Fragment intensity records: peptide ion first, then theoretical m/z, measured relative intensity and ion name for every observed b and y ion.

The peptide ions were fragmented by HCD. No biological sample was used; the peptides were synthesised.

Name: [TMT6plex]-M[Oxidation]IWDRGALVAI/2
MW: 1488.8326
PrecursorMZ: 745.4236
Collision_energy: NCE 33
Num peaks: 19
132.102 11 y_1
203.139 29 y_2
302.207 5 y_3
377.206 28 b_1
474.252 12 b_5^2
490.290 8 b_2
502.763 5 b_6^2
538.281 7 b_7^2
594.823 40 b_8^2
644.358 100 b_9^2
676.369 4 b_3
679.876 73 b_10^2
699.451 66 y_7
791.396 17 b_4
814.478 7 y_8
1000.557 17 y_9
1113.641 18 y_10
1188.640 5 b_8
1287.708 4 b_9

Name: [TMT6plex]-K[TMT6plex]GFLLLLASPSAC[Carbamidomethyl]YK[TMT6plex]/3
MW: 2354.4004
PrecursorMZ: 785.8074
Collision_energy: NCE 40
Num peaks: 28
322.728 2 b_2^2
350.189 2 y_3^2
376.276 24 y_1
396.263 29 b_3^2
452.805 62 b_4^2
477.749 5 y_6^2
509.347 100 b_5^2
539.339 20 y_2
565.889 75 b_6^2
587.428 5 b_1
622.431 23 b_7^2
644.450 3 b_2
657.949 7 b_8^2
699.370 20 y_3
770.407 15 y_4
791.518 10 b_3
857.439 17 y_5
904.602 15 b_4
954.492 33 y_6
1017.686 18 b_5
1041.524 13 y_7
1112.561 10 y_8
1130.770 12 b_6
1225.645 4 y_9
1243.854 5 b_7
1314.891 3 b_8
1338.729 1 y_10
1401.923 1 b_9

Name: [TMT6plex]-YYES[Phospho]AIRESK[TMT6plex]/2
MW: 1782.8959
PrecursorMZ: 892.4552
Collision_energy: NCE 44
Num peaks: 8
376.276 33 y_1
393.234 100 b_1
463.308 40 y_2
466.790 8 y_6^2
556.297 36 b_2
592.350 22 y_3
685.339 42 b_3
748.451 5 y_4

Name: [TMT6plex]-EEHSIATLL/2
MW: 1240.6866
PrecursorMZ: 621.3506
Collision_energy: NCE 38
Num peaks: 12
132.102 1 y_1
245.186 7 y_2
356.677 100 b_4^2
359.213 5 b_1
413.219 25 b_5^2
448.737 33 b_6^2
488.255 9 b_2
499.261 5 b_7^2
625.314 11 b_3
712.346 17 b_4
825.430 5 b_5
896.468 4 b_6

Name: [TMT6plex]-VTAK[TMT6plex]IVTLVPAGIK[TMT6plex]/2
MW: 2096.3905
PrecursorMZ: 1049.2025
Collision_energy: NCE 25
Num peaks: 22
329.239 9 b_1
376.276 37 y_1
430.286 4 b_2
489.360 4 y_2
501.323 4 b_3
546.381 16 y_3
586.394 2 b_7^2
617.418 1 y_4
642.936 8 b_8^2
692.471 20 b_9^2
714.471 100 y_5
776.516 2 b_11^2
799.044 4 y_11^2
805.026 4 b_12^2
813.540 22 y_6
834.563 6 y_12^2
858.581 17 b_4
861.568 5 b_13^2
885.087 21 y_13^2
926.624 8 y_7
971.665 22 b_5
1027.671 24 y_8

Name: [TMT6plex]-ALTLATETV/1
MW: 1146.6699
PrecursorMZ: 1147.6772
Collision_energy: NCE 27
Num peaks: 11
301.207 14 b_1
414.291 29 b_2
515.339 44 b_3
628.423 70 b_4
633.345 2 y_6
699.460 100 b_5
734.393 2 y_7
800.508 54 b_6
847.477 3 y_8
929.551 85 b_7
1030.598 56 b_8

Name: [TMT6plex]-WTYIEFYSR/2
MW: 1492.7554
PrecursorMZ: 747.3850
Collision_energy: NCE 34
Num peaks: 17
175.119 56 y_1
262.151 12 y_2
416.250 43 b_1
425.214 10 y_3
489.240 2 y_7^2
517.297 36 b_2
572.283 58 y_4
680.361 65 b_3
701.325 13 y_5
793.445 50 b_4
814.409 17 y_6
922.487 100 b_5
977.473 27 y_7
1069.556 32 b_6
1078.520 56 y_8
1232.619 7 b_7
1319.651 18 b_8

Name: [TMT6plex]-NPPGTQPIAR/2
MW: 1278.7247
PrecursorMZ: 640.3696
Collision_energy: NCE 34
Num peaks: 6
175.119 20 y_1
344.213 100 b_1
441.266 7 b_2
468.767 7 y_9^2
824.446 7 b_6
936.526 20 y_9

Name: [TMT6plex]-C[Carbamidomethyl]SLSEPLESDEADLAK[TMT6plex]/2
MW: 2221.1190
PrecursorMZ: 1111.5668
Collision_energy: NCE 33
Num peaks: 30
376.276 68 y_1
390.201 36 b_1
447.313 39 y_2
477.233 48 b_2
560.397 74 y_3
590.317 46 b_3
675.424 17 y_4
677.349 52 b_4
708.875 2 y_11^2
746.461 20 y_5
806.392 100 b_5
875.504 29 y_6
903.444 12 b_6
990.531 10 y_7
1016.528 16 b_7
1077.562 26 y_8
1145.571 19 b_8
1206.605 13 y_9
1232.603 6 b_9
1319.689 5 y_10
1347.630 18 b_10
1416.742 61 y_11
1476.673 8 b_11
1545.785 7 y_12
1547.710 3 b_12
1632.817 11 y_13
1662.737 21 b_13
1775.821 5 b_14
1832.933 4 y_15
1846.858 5 b_15

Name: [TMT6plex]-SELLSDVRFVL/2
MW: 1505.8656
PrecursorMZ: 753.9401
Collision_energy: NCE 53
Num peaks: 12
132.102 2 y_1
231.170 10 y_2
317.202 34 b_1
446.245 100 b_2
534.340 4 y_4
559.329 58 b_3
633.408 20 y_5
672.413 15 b_4
759.445 5 b_5
874.472 23 b_6
948.551 1 y_8
973.540 1 b_7

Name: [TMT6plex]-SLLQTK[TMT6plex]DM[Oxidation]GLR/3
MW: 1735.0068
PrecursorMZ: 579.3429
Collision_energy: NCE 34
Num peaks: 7
175.119 18 y_1
492.260 24 y_4
543.370 6 b_3
565.371 12 b_6^2
622.884 100 b_7^2
724.913 6 b_9^2
781.455 6 b_10^2

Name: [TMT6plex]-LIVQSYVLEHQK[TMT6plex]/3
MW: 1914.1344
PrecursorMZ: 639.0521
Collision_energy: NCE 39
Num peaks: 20
321.200 62 y_3^2
343.254 30 b_1
376.276 85 y_1
442.264 8 y_5^2
456.338 49 b_2
491.798 4 y_6^2
504.334 100 y_2
555.407 46 b_3
641.393 66 y_3
683.465 38 b_4
706.411 5 b_10^2
730.409 3 y_10^2
770.497 63 b_5
883.520 28 y_5
933.561 45 b_6
982.588 7 y_6
1032.629 24 b_7
1145.713 9 b_8
1232.684 2 y_8
1274.756 7 b_9